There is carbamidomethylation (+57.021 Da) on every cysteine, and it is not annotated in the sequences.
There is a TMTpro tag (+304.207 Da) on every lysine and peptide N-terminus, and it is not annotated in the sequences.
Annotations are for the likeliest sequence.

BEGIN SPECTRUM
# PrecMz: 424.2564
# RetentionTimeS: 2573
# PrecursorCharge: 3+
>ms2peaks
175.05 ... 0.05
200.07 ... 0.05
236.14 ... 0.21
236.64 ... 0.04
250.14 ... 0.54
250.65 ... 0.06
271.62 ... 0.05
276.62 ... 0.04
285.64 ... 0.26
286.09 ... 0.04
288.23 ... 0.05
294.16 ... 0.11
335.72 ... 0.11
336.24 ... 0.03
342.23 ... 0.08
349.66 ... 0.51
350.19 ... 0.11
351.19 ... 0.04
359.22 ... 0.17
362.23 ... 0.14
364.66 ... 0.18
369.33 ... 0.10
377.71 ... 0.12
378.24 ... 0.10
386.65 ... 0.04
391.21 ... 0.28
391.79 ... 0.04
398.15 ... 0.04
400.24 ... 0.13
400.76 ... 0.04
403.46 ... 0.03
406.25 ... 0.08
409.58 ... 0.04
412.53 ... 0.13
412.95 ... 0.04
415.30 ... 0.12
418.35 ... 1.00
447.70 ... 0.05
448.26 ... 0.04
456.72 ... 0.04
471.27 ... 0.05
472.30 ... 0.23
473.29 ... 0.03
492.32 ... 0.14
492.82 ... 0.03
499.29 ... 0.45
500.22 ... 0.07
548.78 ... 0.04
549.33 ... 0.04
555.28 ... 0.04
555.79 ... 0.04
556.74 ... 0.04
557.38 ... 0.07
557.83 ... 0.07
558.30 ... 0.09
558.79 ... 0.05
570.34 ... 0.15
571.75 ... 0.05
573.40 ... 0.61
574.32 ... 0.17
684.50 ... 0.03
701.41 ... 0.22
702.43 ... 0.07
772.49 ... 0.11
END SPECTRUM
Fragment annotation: {"y(1)": 175.05, "y(4)++": 236.64, "b(2)++": 250.14, "b(3)++": 285.64, "y(2)": 288.23, "b(4)++": 349.66, "y(3)": 359.22, "b(1)": 362.23, "y(7)-H2O++": 377.71, "b(5)-H2O++": 391.21, "b(5)++": 400.24, "p-H2O+++": 418.35, "b(6)++": 456.72, "a(2)": 471.27, "y(4)": 472.30, "y(4) iso1": 473.29, "b(7)++": 492.32, "b(2)": 499.29, "b(2) iso1": 500.22, "b(8)++": 548.78, "b(3)": 570.34, "y(5)": 573.40, "y(5) iso1": 574.32, "y(6)": 701.41, "y(6) iso1": 702.43, "y(7)": 772.49}
Candidate: GHAQTLAIR
Match confidence: secure, 99%
Formula: C49[13C]7H96N16[15N]2O15 | Calculated monoisotopic mass: 1269.7478 Da | Intensity explained: 69% | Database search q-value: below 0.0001 | Protein: Tetratricopeptide repeat protein (KY5_3009c, A0A291Q957) | Position in protein: 317-325 | Protein's organism: Streptomyces formicae | Neutral mass: 1269.747 Da

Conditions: Origin (species): Streptomyces formicae. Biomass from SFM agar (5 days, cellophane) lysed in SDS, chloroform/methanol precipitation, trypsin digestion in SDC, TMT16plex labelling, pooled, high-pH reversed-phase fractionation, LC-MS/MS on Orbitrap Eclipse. Conditions of this sample: material: whole-cell biomass; medium: SFM agar; time: 5 days growth. Digestion was done with trypsin. Fragment spectra were generated by CID and measured on Orbitrap Eclipse. Fragments were measured at unit resolution, so match them within 0.5 m/z.